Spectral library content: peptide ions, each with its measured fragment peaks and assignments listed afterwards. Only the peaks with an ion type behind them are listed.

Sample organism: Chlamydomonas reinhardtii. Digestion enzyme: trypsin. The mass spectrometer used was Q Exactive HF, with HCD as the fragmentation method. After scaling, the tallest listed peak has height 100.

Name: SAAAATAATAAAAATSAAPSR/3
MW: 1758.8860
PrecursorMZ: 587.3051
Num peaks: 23
131.082 61 a2
158.092 20 y1-NH3
159.077 100 b2
175.119 70 y1
214.118 21 AAA internal
226.118 29 AAT-H2O internal
230.113 79 b3
244.129 25 AAT internal
283.141 22 b4-H2O
301.152 26 b4
315.167 19 AAAT internal
327.166 18 SAAP internal
359.204 70 y3
430.240 41 y4
455.228 21 b6-H2O
501.275 43 y5
526.257 18 b7-H2O
571.282 27 y6-NH3
689.359 72 y7
760.396 54 y8
813.424 17 y9-H2O
831.429 39 y9
902.464 22 y10
Confidence in the match: 99%

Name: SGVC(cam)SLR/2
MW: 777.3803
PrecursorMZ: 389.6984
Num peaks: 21
112.087 3 R-NH3 immonium
117.066 12 a2
129.102 24 GV-CO internal
133.043 10 C(cam) immonium
145.061 15 b2
157.097 4 GV internal
158.092 6 y1-NH3
175.119 40 y1
244.129 4 b3
248.070 3 C(cam)S internal
268.136 5 y4++
271.176 5 y2-NH3
288.202 6 y2
317.671 3 y5++
358.208 6 y3-NH3
375.234 25 y3
517.256 4 y4-H2O
518.240 7 y4-NH3
535.266 100 y4
634.334 13 y5
691.357 10 y6
Confidence in the match: 99%

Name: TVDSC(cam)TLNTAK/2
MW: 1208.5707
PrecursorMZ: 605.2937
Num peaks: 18
129.102 10 y1-H2O
130.086 3 y1-NH3
147.112 6 y1
173.129 100 a2
201.124 19 b2
218.150 3 y2
316.150 4 b3
319.197 5 y3
416.215 2 y4-NH3
433.240 7 y4
546.320 4 y5
647.372 5 y6
807.402 5 y7
876.416 2 y8-H2O
894.434 6 y8
991.453 5 y9-H2O
992.438 4 b9
1009.463 20 y9
Confidence in the match: 99%